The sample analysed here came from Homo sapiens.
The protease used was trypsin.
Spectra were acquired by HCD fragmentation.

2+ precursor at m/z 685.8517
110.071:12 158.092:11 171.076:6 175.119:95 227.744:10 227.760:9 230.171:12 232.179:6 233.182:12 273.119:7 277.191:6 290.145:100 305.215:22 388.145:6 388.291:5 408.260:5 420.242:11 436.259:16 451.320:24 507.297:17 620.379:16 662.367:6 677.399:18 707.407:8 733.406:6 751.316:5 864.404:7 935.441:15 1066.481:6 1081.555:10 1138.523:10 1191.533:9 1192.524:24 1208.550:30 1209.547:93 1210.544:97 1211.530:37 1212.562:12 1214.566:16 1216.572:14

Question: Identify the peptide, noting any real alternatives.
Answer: (+304.21)-MALSTASDDR
ID confidence: 0.99

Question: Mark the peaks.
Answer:
y1-NH3	158.09
y1	175.12
y2-NH3	273.12
y2	290.15
cleaved tag	305.22
y3-NH3	388.15
a1	408.26
b1	436.26
b2	507.30
b3	620.38
b4	707.41
y7	751.32
y8	864.40
y9	935.44
b8	1081.56

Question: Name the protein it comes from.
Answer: Glypican-1 (GPC1, P35052), residues 405 to 414.

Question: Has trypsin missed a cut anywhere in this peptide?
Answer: No missed cleavages.

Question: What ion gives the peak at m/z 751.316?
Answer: m/z 751.316 is due to y7, that is, the last 7 residues (STASDDR), charge 1+.

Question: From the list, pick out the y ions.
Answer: y1, y2, y7, y8 and y9.